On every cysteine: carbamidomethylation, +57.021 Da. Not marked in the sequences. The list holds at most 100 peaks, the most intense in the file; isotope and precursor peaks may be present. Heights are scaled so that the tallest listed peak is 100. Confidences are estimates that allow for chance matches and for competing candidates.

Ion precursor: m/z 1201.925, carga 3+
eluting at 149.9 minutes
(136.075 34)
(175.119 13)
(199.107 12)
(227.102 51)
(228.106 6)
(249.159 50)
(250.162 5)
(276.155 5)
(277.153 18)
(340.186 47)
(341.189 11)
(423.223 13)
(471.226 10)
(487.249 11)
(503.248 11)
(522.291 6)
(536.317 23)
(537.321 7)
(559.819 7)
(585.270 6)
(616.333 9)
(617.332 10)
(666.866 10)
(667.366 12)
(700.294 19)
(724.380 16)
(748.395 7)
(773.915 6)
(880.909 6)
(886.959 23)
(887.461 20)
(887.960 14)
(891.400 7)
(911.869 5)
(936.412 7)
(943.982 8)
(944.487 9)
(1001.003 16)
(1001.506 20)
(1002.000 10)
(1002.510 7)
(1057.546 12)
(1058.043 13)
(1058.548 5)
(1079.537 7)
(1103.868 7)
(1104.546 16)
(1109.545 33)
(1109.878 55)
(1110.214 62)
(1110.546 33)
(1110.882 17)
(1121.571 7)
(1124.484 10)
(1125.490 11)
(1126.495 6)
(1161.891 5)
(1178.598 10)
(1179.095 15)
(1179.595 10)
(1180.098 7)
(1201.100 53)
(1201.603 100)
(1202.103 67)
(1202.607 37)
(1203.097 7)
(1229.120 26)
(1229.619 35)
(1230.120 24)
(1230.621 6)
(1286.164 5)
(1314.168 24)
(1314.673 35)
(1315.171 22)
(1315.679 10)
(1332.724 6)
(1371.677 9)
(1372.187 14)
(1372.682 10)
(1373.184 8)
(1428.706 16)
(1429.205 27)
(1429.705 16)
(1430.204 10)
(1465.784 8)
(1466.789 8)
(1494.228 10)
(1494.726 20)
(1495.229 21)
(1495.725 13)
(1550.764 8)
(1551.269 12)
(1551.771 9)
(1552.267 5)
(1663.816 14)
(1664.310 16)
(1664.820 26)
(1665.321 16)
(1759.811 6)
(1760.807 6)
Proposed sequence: YLPEIMNDGLTNQINNPEVDVDITRPDTFIR picked at isotope +1, probability 85% or something unlisted, probability 15%
Calculated monoisotopic mass: 3601.7723 Da; Share of listed intensity explained: 80%; Bonds covered: 21 of 30; Protein's organism: Homo sapiens; Residues whose order the peaks leave open: Y1-L2, P3-E4, G9-L10, P17-E18, I23-R25, P26-D27, T28-I30
Identified fragments:
Imm-Y	136.075
y_1	175.119
int(PE-CO)	199.107
int(PE)	227.102
int(PE) isotope	228.106
a_2	249.159
a_2 isotope	250.162
b_2	277.153
int(LPE)	340.186
int(LPE) isotope	341.189
int(PEIM)	471.226
b_4	503.248
y_4	536.317
y_4 isotope	537.321
y_9(2+)	559.819
int(PEIMN)	585.270
b_5	616.333
y_10(2+)	617.332
y_11(2+)	666.866
y_11(2+) isotope	667.366
int(PEIMND)	700.294
y_12(2+)	724.380
y_6	748.395
y_13(2+)	773.915
y_15(2+)	886.959
y_15(2+) isotope	887.461
y_15(2+) 2nd isotope	887.960
y_16(2+)	943.982
y_16(2+) isotope	944.487
y_17(2+)	1001.003
y_17(2+) isotope	1001.506
y_17(2+) 2nd isotope	1002.000
y_17(2+) 3rd isotope	1002.510
y_18(2+)	1057.546
y_18(2+) isotope	1058.043
y_18(2+) 2nd isotope	1058.548
y_29(3+)	1109.545
y_29(3+) isotope	1109.878
y_29(3+) 2nd isotope	1110.214
y_29(3+) 3rd isotope	1110.546
y_19(2+)	1121.571
y_20(2+)	1178.598
y_20(2+) isotope	1179.095
y_20(2+) 2nd isotope	1179.595
y_20(2+) 3rd isotope	1180.098
parent(3+)	1201.603
y_21(2+)	1229.120
y_21(2+) isotope	1229.619
y_21(2+) 2nd isotope	1230.120
y_21(2+) 3rd isotope	1230.621
y_23(2+)	1314.168
y_23(2+) isotope	1314.673
y_23(2+) 2nd isotope	1315.171
y_23(2+) 3rd isotope	1315.679
y_11	1332.724
y_24(2+)	1371.677
y_24(2+) isotope	1372.187
y_24(2+) 2nd isotope	1372.682
y_24(2+) 3rd isotope	1373.184
y_25(2+)	1428.706
y_25(2+) isotope	1429.205
y_25(2+) 2nd isotope	1429.705
y_25(2+) 3rd isotope	1430.204
y_26(2+)	1494.228
y_26(2+) isotope	1494.726
y_26(2+) 2nd isotope	1495.229
y_26(2+) 3rd isotope	1495.725
y_27(2+)	1550.764
y_27(2+) isotope	1551.269
y_27(2+) 2nd isotope	1551.771
y_27(2+) 3rd isotope	1552.267
y_29(2+)	1663.816
y_29(2+) isotope	1664.310
y_29(2+) 2nd isotope	1664.820
y_29(2+) 3rd isotope	1665.321

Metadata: Source species: Homo sapiens. Recorded for this sample: method: strong cation exchange fractionation; extract: strong cation exchange peptide fraction; fraction: SCX fraction X. Protein digestion was performed with trypsin. Fragmentation | HCD.